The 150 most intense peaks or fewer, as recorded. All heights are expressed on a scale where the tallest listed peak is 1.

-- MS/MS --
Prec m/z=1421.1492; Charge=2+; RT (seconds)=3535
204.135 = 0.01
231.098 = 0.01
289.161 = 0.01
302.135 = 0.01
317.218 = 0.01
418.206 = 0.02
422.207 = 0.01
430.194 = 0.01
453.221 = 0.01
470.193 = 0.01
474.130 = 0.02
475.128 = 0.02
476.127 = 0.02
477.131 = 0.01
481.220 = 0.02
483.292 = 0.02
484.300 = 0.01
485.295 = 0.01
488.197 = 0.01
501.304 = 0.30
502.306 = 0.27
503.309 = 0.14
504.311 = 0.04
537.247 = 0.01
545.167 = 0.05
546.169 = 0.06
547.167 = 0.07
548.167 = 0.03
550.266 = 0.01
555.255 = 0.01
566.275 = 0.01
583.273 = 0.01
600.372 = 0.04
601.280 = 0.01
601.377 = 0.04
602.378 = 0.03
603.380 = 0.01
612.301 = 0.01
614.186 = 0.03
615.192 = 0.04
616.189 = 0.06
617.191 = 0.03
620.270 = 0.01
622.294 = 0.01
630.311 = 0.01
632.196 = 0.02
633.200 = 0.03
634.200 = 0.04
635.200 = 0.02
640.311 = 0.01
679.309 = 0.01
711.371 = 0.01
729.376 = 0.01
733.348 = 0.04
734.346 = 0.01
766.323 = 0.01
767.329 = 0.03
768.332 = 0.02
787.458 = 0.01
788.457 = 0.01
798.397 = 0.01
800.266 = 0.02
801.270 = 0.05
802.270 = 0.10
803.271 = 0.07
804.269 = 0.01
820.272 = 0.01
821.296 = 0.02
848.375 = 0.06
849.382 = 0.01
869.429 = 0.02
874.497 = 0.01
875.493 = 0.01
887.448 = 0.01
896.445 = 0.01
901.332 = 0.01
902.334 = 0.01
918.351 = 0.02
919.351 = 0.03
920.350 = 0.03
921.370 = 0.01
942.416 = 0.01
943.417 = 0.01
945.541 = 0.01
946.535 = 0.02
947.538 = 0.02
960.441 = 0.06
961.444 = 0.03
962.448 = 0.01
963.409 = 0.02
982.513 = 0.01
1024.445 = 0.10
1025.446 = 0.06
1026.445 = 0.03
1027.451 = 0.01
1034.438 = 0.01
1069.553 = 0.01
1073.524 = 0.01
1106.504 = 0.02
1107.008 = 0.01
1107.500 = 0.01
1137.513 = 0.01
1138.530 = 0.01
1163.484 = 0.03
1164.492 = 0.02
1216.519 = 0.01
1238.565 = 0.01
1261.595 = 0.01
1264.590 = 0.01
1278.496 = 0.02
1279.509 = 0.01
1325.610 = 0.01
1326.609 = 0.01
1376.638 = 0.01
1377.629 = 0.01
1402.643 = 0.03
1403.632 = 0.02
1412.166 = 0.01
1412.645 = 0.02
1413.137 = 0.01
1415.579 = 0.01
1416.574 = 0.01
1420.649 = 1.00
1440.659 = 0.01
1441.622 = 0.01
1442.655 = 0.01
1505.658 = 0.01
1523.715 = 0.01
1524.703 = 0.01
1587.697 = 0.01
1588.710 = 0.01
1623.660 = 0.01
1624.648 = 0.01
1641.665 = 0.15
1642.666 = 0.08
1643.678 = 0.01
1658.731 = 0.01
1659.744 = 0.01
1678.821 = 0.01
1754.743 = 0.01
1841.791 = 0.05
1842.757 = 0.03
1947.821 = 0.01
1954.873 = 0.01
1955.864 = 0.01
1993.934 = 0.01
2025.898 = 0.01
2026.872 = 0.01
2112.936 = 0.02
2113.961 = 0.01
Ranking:
1) TVNSLN(deam)VSAISIPEHDEADDISDENR | favoured
2) TVN(deam)SLNVSAISIPEHDEADDISDENR | outside chance
Localization is not certain.
Fragment assignments (top candidate): 289.161 (y(2)); 302.135 (int. N(deam)VS); 418.206 (y(3)); 430.194 (int. NSLN(deam)); 612.301 (b(6)-18); 620.270 (y(5)); 630.311 (b(6)); 711.371 (b(7)-18); 729.376 (b(7)); 733.348 (y(6)); 734.346 (y(6) isotope); 798.397 (b(8)-18); 848.375 (y(7)); 849.382 (y(7) isotope); 869.429 (b(9)-18); 887.448 (b(9)); 963.409 (y(8)); 982.513 (b(10)-18); 1034.438 (y(9)); 1069.553 (b(11)-18); 1106.504 (y(20)^2); 1107.008 (y(20)^2 isotope); 1163.484 (y(10)); 1164.492 (y(10) isotope); 1278.496 (y(11)); 1279.509 (y(11) isotope); 1412.166 (precursor-18^2); 1412.645 (precursor-17^2); 1413.137 (precursor-17^2 isotope); 1415.579 (y(12)); 1416.574 (y(12) isotope); 1623.660 (y(14)-18); 1641.665 (y(14)); 1642.666 (y(14) isotope); 1643.678 (y(14) 2nd isotope); 1678.821 (b(16)); 1754.743 (y(15)); 1841.791 (y(16)); 1954.873 (y(17)); 1955.864 (y(17) isotope); 1993.934 (b(19)); 2025.898 (y(18)); 2112.936 (y(19))

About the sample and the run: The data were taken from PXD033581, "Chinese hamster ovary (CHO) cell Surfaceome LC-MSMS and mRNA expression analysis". Taxonomy: Cricetulus griseus. Sample conditions: strain: CHO cells; material: cells; extract: cell surface capture N-glycopeptides (biotin hydrazide, streptavidin, PNGaseF release). Digest: trypsin. Spectra from Q Exactive HF-X.